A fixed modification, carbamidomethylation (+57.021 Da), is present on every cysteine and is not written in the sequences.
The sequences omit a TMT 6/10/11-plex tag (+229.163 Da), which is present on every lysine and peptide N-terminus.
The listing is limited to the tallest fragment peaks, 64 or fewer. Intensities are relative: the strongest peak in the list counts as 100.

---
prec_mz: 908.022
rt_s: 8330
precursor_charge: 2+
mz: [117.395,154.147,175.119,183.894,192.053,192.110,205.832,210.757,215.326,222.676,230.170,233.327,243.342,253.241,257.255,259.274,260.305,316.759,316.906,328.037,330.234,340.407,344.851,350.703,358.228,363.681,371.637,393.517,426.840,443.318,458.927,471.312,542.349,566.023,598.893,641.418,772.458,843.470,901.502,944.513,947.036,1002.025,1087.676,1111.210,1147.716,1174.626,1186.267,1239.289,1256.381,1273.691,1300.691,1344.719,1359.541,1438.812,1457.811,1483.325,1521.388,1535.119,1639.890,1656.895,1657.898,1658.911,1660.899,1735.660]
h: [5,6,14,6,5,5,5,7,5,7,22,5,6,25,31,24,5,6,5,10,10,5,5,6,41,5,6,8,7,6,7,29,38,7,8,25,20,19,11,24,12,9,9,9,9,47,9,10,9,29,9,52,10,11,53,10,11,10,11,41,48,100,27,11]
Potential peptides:
#1 QLAVMVTPGVSQSLR: firm
Intensity explained: 41%
Cleavages seen: 8 of 14
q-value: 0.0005
Protein match: glycogenin glucosyltransferase (MGAL_10B032367, A0A8B6FJH9)
Measured neutral mass: 1814.029 Da
Interpreted peaks: 175.119 (y1+), 230.170 (intact tag), 330.234 (a1+), 358.228 (b1+), 443.318 (a2+), 471.312 (b2+), 542.349 (b3+), 641.418 (b4+), 772.458 (b5+), 843.470 (y8+), 944.513 (y9+), 1174.626 (y11+), 1273.691 (y12+), 1344.719 (y13+), 1457.811 (y14+)

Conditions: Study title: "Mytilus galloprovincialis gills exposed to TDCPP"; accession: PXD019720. The sample was prepared from Mytilus galloprovincialis. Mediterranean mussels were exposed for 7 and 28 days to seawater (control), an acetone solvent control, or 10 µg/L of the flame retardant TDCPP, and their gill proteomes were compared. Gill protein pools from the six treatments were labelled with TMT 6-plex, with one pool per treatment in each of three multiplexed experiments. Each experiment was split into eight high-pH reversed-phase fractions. Experimental condition: run type: fraction series; material: gills; mixed conditions: control, solvent control (acetone) and TDCPP 10 µg/L at 7 and 28 days; extract: high pH reversed-phase peptide fraction; fraction: fraction 8. Enzyme: trypsin. The spectra were recorded on LTQ Orbitrap Elite.